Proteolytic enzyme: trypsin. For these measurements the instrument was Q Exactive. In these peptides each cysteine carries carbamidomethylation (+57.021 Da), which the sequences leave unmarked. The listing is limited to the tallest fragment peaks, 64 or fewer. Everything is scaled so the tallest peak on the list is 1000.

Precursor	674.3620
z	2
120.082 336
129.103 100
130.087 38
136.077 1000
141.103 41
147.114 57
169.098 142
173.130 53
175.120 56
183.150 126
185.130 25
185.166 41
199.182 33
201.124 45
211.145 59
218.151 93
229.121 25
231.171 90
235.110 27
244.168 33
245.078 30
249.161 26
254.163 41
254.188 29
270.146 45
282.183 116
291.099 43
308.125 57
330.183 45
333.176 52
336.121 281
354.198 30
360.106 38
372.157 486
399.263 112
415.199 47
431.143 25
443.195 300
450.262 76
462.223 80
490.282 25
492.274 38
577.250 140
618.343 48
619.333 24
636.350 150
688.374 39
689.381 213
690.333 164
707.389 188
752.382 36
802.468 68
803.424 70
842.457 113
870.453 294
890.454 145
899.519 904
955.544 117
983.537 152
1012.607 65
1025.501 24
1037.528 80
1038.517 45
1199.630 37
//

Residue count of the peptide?
Residue count: 12.

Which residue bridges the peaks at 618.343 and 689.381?
Observed difference: 71.038. Matching residue: alanine (A). Residue mass: 71.037.

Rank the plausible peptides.
DGYLPIAQMLAR (confident)

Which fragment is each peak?
y1	175.120
y4	490.282
y5	618.343
y6	689.381
y7	802.468
y8	899.519
y8 2+	450.262
y9	1012.607
b3	336.121
a3	308.125
int. PIA	282.183
imm. Y	136.077

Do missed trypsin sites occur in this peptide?
Zero.

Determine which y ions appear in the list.
y1, y4, y5, y6, y7, y8 and y9.